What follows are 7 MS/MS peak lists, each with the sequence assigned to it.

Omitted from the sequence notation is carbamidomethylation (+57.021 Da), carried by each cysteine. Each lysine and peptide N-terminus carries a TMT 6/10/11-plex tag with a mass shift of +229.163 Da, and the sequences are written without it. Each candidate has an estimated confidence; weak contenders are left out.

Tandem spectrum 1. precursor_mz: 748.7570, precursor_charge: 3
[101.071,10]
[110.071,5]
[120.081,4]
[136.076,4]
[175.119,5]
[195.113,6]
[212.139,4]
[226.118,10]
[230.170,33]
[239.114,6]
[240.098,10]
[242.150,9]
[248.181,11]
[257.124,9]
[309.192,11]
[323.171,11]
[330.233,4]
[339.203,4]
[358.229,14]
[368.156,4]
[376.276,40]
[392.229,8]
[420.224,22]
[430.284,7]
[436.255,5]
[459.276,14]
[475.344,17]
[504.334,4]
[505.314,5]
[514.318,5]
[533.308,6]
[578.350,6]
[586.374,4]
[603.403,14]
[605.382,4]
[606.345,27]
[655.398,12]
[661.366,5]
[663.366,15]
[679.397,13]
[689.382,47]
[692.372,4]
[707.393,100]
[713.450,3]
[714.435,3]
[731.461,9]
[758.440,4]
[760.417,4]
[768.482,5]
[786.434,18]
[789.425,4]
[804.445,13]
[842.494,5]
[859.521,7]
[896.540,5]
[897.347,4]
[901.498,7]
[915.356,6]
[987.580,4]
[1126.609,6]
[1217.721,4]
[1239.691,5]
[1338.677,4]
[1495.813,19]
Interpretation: ISPQIQLSGQTEQTQK, fairly high, 90%
Mods: only the fixed ones | Protein: Cornulin (CRNN, Q9UBG3) | Protein positions: 179-194
Peak identities: 101.071 = Q immonium | 230.170 = intact tag | 376.276 = y1 | 430.284 = b2 | 504.334 = y2 | 605.382 = y3 | 655.398 = b4 | 768.482 = b5 | 786.434 = y12-H2O++ | 896.540 = b6

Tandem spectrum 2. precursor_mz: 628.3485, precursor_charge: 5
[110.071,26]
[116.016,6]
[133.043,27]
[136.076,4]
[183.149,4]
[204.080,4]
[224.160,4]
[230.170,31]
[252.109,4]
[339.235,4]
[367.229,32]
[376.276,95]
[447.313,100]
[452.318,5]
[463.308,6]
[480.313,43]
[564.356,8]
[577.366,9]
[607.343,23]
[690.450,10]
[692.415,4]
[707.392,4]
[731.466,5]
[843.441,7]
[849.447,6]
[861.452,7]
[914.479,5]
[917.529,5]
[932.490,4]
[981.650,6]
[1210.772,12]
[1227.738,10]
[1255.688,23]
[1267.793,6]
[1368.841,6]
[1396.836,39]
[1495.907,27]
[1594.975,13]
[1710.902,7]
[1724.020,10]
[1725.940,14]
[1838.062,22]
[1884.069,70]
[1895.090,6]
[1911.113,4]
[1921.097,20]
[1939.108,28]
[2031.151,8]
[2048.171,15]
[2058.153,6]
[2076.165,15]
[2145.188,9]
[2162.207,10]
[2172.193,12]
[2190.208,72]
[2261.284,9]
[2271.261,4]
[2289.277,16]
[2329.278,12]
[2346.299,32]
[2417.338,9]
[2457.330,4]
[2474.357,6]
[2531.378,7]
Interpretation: HIPLYKGEVVENTHNVGAGGCAK, high, 99%
Mods: only the fixed ones | Protein: Gastrokine-2 (GKN2, Q86XP6) | Protein positions: 145-167
Peak identities: 110.071 = H immonium | 133.043 = C(cam) immonium | 136.076 = Y immonium | 224.160 = y2++ | 230.170 = intact tag | 252.109 = internal HN | 339.235 = a1 | 367.229 = b1 | 376.276 = y1 | 447.313 = y2 | 452.318 = a2 | 480.313 = b2 | 577.366 = b3 | 607.343 = y3 | 690.450 = b4 | 707.392 = internal YKGE | 731.466 = internal PLYK | 849.447 = y7 | 917.529 = internal PLYKGE | 1210.772 = b6 | 1267.793 = b7 | 1368.841 = a8 | 1396.836 = b8 | 1495.907 = b9 | 1594.975 = b10 | 1724.020 = b11 | 1838.062 = b12 | 1911.113 = a13 | 1921.097 = b13-H2O | 1939.108 = b13 | 2048.171 = a14 | 2058.153 = b14-H2O | 2076.165 = b14 | 2162.207 = a15 | 2172.193 = b15-H2O | 2190.208 = b15 | 2261.284 = a16 | 2271.261 = b16-H2O | 2289.277 = b16 | 2329.278 = b17-NH3 | 2346.299 = b17 | 2417.338 = b18 | 2457.330 = b19-NH3 | 2474.357 = b19 | 2531.378 = b20

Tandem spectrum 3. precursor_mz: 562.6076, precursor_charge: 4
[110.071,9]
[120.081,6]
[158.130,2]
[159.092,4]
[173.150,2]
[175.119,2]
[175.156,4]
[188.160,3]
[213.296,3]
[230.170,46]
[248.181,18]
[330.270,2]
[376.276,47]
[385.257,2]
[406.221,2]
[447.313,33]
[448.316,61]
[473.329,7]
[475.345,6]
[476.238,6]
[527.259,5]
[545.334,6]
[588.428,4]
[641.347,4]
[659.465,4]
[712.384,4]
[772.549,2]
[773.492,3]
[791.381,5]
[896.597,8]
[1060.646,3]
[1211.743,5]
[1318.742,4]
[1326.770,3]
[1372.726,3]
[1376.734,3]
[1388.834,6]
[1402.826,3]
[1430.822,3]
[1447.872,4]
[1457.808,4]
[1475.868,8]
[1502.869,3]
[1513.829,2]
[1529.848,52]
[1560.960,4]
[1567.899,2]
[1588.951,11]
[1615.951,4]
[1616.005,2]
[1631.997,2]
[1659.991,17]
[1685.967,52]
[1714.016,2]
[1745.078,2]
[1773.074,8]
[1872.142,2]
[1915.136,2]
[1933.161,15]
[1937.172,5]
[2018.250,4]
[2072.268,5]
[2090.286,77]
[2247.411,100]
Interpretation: GKESEKELALVK, high, 99%
Mods: only the fixed ones | Protein: Cation-dependent mannose-6-phosphate receptor (M6PR, P20645) | Protein positions: 39-50
Peak identities: 230.170 = intact tag | 376.276 = y1 | 475.345 = y2 | 588.428 = y3 | 659.465 = y4 | 772.549 = y5 | 773.492 = b3 | 1447.872 = a7 | 1475.868 = b7 | 1560.960 = a8 | 1588.951 = b8 | 1631.997 = a9 | 1659.991 = b9 | 1745.078 = a10 | 1773.074 = b10 | 1872.142 = b11 | 2247.411 = prec

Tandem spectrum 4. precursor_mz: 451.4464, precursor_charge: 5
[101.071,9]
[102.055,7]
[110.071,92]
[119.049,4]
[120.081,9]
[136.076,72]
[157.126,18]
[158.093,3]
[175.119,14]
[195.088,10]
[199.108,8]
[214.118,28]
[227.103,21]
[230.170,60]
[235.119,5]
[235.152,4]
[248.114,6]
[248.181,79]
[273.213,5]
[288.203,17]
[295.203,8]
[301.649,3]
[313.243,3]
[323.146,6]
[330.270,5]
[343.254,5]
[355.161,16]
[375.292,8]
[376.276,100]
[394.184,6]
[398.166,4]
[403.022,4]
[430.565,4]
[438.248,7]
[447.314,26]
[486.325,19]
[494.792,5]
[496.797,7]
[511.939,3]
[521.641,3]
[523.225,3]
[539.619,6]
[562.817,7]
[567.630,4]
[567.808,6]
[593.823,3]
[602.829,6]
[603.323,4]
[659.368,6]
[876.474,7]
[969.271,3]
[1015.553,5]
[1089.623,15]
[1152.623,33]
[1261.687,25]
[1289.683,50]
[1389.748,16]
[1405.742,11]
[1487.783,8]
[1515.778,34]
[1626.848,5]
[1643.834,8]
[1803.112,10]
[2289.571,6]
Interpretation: HGAGAEISTVHPEQYAK, fairly high, 90%
Mods: only the fixed ones | Protein: Phosphatidylinositol 5-phosphate 4-kinase type-2 gamma (PIP4K2C, Q8TBX8) | Protein positions: 394-410
Peak identities: 101.071 = Q immonium | 102.055 = E immonium | 110.071 = H immonium | 136.076 = Y immonium | 199.108 = internal PE-CO | 227.103 = internal PE | 230.170 = intact tag | 235.119 = internal HP | 355.161 = internal PEQ | 376.276 = y1 | 430.565 = b11+++ | 447.314 = y2 | 567.808 = b10-H2O++ | 1152.623 = b10 | 1261.687 = a11 | 1289.683 = b11 | 1487.783 = a13 | 1515.778 = b13 | 1643.834 = b14

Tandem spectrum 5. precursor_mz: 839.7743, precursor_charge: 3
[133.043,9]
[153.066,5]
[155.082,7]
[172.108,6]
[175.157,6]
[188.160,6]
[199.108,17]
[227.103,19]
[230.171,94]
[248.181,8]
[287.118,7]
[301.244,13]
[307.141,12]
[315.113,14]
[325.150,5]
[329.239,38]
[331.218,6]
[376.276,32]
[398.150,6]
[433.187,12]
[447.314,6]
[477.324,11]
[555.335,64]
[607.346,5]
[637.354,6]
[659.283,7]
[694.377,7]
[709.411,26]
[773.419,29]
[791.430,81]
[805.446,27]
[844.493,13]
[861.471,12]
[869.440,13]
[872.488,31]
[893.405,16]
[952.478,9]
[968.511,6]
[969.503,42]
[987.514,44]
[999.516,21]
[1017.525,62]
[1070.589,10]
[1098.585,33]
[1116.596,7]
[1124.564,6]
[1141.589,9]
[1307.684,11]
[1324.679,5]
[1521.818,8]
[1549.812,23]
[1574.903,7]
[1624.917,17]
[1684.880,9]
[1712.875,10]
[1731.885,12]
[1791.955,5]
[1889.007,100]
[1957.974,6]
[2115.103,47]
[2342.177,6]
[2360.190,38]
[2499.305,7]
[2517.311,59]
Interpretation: TTCWDGKLEYPTCAK, fairly high, 90%
Mods: only the fixed ones
Peak identities: 133.043 = C(cam) immonium | 230.171 = intact tag | 331.218 = b1 | 376.276 = y1 | 447.314 = y2 | 607.346 = y3 | 805.446 = y5 | 861.471 = y11-H2O++ | 893.405 = b5 | 968.511 = y6 | 1307.684 = b7 | 1521.818 = a9 | 1549.812 = b9 | 1624.917 = y10 | 1684.880 = a10 | 1712.875 = b10 | 2517.311 = prec

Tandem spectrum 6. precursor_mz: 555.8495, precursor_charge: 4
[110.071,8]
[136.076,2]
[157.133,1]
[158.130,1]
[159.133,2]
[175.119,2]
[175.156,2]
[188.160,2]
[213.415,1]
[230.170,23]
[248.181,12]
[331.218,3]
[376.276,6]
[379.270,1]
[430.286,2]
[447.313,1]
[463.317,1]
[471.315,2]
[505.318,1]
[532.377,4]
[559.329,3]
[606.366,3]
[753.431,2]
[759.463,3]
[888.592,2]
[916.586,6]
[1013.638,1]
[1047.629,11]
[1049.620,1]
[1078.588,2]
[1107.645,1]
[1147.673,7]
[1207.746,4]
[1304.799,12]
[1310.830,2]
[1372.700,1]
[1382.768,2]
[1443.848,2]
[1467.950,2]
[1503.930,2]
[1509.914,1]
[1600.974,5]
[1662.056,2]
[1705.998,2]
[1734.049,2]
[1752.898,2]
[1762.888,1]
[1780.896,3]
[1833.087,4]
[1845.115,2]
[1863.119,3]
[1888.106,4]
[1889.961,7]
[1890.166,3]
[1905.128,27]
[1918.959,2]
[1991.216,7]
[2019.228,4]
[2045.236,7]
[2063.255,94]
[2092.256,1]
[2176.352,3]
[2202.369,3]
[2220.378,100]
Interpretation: TVEKPPKFTEK, fairly high, 90%
Mods: only the fixed ones
Peak identities: 230.170 = intact tag | 331.218 = b1 | 376.276 = y1 | 430.286 = b2 | 505.318 = y2 | 559.329 = b3 | 606.366 = y3 | 753.431 = y4 | 888.592 = a4 | 916.586 = b4 | 1013.638 = b5 | 1207.746 = y6 | 1304.799 = y7 | 1467.950 = b7 | 1662.056 = y8 | 1845.115 = b10 | 1890.166 = y10 | 2220.378 = prec

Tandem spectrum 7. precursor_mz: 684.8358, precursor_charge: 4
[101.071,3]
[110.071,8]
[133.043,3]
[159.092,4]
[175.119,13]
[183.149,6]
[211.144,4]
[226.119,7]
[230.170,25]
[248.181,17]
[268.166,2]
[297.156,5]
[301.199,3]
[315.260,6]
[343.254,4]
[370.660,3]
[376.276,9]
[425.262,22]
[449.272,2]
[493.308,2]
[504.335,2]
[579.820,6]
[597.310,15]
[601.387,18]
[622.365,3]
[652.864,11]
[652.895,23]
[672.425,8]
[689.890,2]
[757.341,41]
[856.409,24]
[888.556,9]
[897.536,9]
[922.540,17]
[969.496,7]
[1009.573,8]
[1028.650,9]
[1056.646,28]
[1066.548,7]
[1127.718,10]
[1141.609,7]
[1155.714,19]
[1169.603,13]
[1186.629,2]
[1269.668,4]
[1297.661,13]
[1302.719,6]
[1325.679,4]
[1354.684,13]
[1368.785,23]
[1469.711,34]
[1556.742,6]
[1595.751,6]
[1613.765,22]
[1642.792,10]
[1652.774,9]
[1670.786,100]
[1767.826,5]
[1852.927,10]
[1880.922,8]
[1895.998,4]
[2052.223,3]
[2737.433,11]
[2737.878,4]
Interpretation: YGKDSCQGDSGGPLVCGDHLR, high, 99%
Mods: only the fixed ones | Protein: Kallikrein-6 (KLK6, Q92876) | Protein positions: 188-208
Peak identities: 101.071 = Q immonium | 110.071 = H immonium | 133.043 = C(cam) immonium | 175.119 = y1 | 183.149 = internal PL-CO | 211.144 = internal PL | 230.170 = intact tag | 268.166 = internal GPL | 370.660 = y6-NH3++ | 425.262 = y3 | 597.310 = y5 | 757.341 = y6 | 856.409 = y7 | 922.540 = b4 | 969.496 = y8 | 1009.573 = b5 | 1066.548 = y9 | 1141.609 = a6 | 1169.603 = b6 | 1269.668 = a7 | 1297.661 = b7 | 1354.684 = b8 | 1469.711 = b9 | 1556.742 = b10 | 1595.751 = b11-H2O | 1613.765 = b11 | 1642.792 = a12 | 1652.774 = b12-H2O | 1670.786 = b12 | 1767.826 = b13 | 1852.927 = a14 | 1880.922 = b14

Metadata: The origin of the sample is Homo sapiens. Enzyme used for proteolysis: trypsin. Spectra were acquired on Q Exactive HF-X. Note that fragments of known charge are reported as if singly charged.